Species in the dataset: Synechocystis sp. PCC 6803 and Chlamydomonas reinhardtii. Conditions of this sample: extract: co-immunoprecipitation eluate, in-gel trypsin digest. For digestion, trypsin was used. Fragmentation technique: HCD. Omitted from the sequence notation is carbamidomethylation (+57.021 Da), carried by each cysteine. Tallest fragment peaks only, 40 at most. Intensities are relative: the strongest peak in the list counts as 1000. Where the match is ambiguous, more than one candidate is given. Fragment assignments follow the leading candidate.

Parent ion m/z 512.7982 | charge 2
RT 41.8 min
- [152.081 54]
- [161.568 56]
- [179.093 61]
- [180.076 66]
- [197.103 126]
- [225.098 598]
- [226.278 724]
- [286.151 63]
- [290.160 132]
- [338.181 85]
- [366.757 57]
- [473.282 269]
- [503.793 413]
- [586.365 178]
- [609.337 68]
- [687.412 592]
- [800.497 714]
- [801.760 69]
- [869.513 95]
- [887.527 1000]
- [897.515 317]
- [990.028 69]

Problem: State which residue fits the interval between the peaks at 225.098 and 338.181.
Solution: Gap of 113.083 observed, consistent with residue mass 113.084 for leucine or isoleucine (L/I).

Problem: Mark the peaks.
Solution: 473.28 y(5), 586.37 y(6) +I, 687.41 y(7) +T, 800.50 y(8) +I, 887.53 y(9) +S, 225.10 b(2) +HS, 338.18 b(3) +I, 609.34 b(6) +TIG, 286.15 y(3)-NH3, 869.51 y(9)-H2O, 197.10 a(2), 503.79 precursor-H2O++

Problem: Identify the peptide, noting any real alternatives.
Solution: HSITIGLAGR
Estimated confidence: 99%